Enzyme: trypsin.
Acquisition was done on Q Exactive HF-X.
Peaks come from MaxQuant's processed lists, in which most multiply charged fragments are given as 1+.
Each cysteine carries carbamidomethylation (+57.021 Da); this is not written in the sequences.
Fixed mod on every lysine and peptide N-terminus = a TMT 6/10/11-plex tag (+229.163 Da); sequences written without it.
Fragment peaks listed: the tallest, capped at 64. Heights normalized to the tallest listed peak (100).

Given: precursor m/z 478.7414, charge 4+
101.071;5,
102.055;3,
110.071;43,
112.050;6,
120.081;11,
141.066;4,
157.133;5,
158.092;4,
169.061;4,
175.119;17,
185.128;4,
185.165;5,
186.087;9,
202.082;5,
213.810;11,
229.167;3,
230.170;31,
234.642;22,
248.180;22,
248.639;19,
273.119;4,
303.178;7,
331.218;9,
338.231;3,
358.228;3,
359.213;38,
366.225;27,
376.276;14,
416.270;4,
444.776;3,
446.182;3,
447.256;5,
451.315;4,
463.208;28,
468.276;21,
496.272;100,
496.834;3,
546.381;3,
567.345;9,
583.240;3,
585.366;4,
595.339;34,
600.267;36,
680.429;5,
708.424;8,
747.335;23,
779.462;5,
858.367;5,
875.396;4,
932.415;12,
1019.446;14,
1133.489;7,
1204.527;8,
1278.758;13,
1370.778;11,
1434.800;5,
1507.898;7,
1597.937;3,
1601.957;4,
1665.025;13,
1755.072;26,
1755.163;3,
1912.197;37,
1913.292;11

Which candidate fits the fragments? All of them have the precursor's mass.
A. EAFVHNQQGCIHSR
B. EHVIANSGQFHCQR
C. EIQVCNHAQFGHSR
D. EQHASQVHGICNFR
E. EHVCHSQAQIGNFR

Best fit: B

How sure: 0.99
Identified fragments:
* 175.119 = y1
* 303.178 = y2
* 463.208 = y3
* 600.267 = y4
* 747.335 = y5
* 875.396 = y6
* 932.415 = y7
* 1019.446 = y8
* 1133.489 = y9
* 1204.527 = y10
* 359.213 = b1
* 496.272 = b2
* 248.639 = b2++
* 595.339 = b3
* 708.424 = b4
* 779.462 = b5
* 447.256 = b6++
* 158.092 = y1-NH3
* 446.182 = y3-NH3
* 583.240 = y4-NH3
* 858.367 = y6-NH3
* 331.218 = a1
* 468.276 = a2
* 567.345 = a3
* 680.429 = a4
* 157.133 = IA-CO internal
* 185.128 = IA internal
* 186.087 = AN internal
* 202.082 = NS internal
* 273.119 = ANS internal
* 101.071 = immonium Q
* 102.055 = immonium E
* 110.071 = immonium H
* 120.081 = immonium F
* 230.170 = tag ion